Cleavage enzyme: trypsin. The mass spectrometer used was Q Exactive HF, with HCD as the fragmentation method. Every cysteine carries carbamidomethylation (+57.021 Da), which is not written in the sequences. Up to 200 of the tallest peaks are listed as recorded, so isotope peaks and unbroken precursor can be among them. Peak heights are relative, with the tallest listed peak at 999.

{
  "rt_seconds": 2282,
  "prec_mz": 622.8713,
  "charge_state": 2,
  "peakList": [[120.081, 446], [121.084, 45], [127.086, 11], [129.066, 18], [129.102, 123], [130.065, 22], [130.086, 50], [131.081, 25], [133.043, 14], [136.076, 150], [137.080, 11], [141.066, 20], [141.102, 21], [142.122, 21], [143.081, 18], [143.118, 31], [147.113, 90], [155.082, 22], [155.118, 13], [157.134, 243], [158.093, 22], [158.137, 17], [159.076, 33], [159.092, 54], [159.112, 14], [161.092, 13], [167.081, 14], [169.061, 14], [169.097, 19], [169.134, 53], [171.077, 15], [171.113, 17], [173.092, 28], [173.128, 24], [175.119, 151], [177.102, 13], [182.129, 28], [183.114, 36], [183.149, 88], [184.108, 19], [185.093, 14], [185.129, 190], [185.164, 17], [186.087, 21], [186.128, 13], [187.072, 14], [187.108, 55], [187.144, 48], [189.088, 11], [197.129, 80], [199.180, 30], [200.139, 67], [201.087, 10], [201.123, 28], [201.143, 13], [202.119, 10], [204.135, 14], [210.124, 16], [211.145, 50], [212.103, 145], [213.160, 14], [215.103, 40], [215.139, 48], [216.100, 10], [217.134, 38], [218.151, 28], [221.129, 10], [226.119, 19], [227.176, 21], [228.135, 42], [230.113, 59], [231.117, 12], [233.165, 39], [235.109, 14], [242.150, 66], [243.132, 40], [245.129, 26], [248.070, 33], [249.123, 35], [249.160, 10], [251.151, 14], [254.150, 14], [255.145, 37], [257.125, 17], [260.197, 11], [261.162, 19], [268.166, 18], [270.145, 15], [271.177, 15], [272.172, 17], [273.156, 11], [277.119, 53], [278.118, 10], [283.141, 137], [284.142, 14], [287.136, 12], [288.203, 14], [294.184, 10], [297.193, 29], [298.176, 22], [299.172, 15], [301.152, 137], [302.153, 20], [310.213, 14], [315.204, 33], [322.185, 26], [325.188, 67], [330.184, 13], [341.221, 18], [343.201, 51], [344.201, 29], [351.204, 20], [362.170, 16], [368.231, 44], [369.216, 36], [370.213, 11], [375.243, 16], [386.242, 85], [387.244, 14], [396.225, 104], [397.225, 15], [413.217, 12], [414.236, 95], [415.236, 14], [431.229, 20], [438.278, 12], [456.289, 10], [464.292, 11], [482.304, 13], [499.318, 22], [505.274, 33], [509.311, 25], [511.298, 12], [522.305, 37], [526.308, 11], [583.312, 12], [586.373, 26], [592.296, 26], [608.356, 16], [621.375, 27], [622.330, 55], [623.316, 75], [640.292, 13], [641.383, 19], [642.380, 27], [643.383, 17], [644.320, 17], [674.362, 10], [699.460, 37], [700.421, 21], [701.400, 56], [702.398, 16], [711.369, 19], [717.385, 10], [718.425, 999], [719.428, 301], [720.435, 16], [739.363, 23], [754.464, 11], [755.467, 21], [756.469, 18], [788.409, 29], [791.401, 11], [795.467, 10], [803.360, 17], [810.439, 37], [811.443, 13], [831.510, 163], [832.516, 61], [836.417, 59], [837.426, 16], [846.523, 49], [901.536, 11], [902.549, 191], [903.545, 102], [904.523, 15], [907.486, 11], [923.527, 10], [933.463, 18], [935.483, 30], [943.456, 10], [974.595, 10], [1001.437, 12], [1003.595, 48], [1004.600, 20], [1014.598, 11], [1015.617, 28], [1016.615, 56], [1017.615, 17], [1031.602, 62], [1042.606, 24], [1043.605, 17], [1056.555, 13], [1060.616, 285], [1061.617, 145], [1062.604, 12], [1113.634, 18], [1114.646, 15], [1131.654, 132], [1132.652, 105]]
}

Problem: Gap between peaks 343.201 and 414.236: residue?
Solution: Taking the difference yields 71.035, in agreement with alanine (A), residue mass 71.037.

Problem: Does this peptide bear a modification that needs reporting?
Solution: No.

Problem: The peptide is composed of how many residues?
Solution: It has 12 residues.

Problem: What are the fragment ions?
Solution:
175.119 y1 +R
288.203 y2 +L
522.305 y4 +FS
718.425 y6 +PV
831.510 y7 +I
902.549 y8 +A
1003.595 y9 +T
1060.616 y10 +G
1131.654 y11 +A
185.129 b2 +IA
242.150 b3 +G
343.201 b4 +T
414.236 b5 +A
158.093 y1-NH3
271.177 y2-NH3
505.274 y4-NH3
700.421 y6-H2O
701.400 y6-NH3
351.204 y6-NH3++
1042.606 y10-H2O
1113.634 y11-H2O
325.188 b4-H2O
396.225 b5-H2O
509.311 b6-H2O
157.134 a2
315.204 a4
386.242 a5
129.066 int. AG
131.081 int. GT-CO
141.066 int. GT-H2O
155.082 int. TA-H2O
159.076 int. GT
169.134 int. PV-CO
173.092 int. TA
173.128 int. SL-CO
183.114 int. SL-H2O
183.149 int. IP-CO
197.129 int. PV
201.123 int. SL
211.145 int. IP
212.103 int. AGT-H2O
230.113 int. AGT
235.109 int. FS
301.152 int. AGTA
310.213 int. IPV
431.229 int. PVFS
120.081 imm. F
121.084 imm. F isotope
158.137 a2 isotope
231.117 int. AGT isotope
302.153 int. AGTA isotope
387.244 a5 isotope
397.225 b5-H2O isotope
415.236 b5 isotope
702.398 y6-NH3 isotope
719.428 y6 isotope
720.435 y6 2nd isotope
832.516 y7 isotope
903.545 y8 isotope
1004.600 y9 isotope
1043.605 y10-H2O isotope
1061.617 y10 isotope
1114.646 y11-H2O isotope
1132.652 y11 isotope

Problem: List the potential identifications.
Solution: IAGTAIPVFSLR
Certainty: firm, 99%
Probably mixed in: FLLHYNFPPFSTGEAK, 3+, precursor 623.32. Ions: y1 147.113, y2 218.151, b2 261.162, y6 592.296, b5 674.362, y7 739.363, b6 788.409, y8 836.417, y9 933.463, b7 935.483